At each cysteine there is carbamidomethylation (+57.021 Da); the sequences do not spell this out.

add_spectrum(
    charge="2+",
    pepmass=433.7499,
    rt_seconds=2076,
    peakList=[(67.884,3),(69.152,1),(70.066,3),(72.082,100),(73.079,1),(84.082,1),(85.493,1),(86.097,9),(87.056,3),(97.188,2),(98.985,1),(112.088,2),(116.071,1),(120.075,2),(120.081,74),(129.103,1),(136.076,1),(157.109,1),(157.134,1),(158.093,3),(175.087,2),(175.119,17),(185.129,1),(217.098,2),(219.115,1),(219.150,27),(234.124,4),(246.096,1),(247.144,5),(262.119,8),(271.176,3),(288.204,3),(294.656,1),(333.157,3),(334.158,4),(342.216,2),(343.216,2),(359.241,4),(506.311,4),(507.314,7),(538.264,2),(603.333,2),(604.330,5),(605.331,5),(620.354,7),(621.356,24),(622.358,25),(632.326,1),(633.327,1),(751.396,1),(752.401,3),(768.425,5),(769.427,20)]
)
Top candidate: VFNFALR
ID confidence: 98%
Modified residues: none; Monoisotopic mass: 865.4810 Da; Share of listed intensity explained: 69%; Cleavages seen: 5 of 6; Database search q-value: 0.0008; Protein: Vitellogenin A (VgA, A0A1L5LBJ0); Protein positions: 51-57; Order not shown by the fragments: V1-F2
Peak labels:
175.12 → y1
288.20 → y2
359.24 → y3
506.31 → y4
620.35 → y5
247.14 → b2
157.11 → y1-H2O
158.09 → y1-NH3
271.18 → y2-NH3
342.22 → y3-NH3
603.33 → y5-NH3
219.15 → a2
157.13 → internal AL-CO
185.13 → internal AL
219.12 → internal FA
234.12 → internal FN-CO
262.12 → internal FN
333.16 → internal NFA
72.08 → immonium V
86.10 → immonium L/I
87.06 → immonium N
112.09 → immonium R-NH3
120.08 → immonium F

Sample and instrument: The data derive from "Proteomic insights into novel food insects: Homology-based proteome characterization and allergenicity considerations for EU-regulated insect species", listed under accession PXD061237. Conditions of this sample: material: dried whole insect powder. The peptides result from digestion with trypsin. Measured on Q Exactive HF.